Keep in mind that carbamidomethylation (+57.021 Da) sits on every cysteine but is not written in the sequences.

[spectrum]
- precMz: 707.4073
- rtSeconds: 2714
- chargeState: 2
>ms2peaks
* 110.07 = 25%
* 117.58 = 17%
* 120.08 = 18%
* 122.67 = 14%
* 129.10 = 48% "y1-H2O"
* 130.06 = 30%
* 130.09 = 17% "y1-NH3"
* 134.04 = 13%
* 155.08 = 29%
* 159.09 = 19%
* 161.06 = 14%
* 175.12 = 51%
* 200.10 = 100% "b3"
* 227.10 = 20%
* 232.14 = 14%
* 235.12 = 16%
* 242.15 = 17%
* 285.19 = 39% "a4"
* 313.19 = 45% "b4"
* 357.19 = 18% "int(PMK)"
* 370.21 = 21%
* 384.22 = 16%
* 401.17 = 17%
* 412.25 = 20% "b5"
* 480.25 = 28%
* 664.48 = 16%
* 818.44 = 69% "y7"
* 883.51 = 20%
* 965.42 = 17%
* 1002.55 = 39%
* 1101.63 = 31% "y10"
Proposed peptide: GAAIVALPMKDTVK
Probability: 90%
Modified residues: none; Calculated monoisotopic mass: 1412.8061 Da; Precursor mass error: -4.3 ppm; Share of listed intensity explained: 45%; Bonds covered: 4 of 13; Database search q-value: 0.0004

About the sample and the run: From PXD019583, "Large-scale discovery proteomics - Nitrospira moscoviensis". organism=Nitrospira moscoviensis. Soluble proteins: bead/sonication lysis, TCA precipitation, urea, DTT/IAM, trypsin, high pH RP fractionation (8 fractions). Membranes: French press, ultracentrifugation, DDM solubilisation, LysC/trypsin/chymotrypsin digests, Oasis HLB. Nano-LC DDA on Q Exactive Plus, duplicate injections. Sample details: run type: fraction series; strain: M-1; genome: NZ_CP011801.1; material: cells; medium: NOB mineral salts medium with nitrite; setting: membrane bioreactor, steady state; extract: soluble protein fraction, high pH reversed-phase fractionated; fraction: high pH fraction 6. The proteins had been digested by trypsin.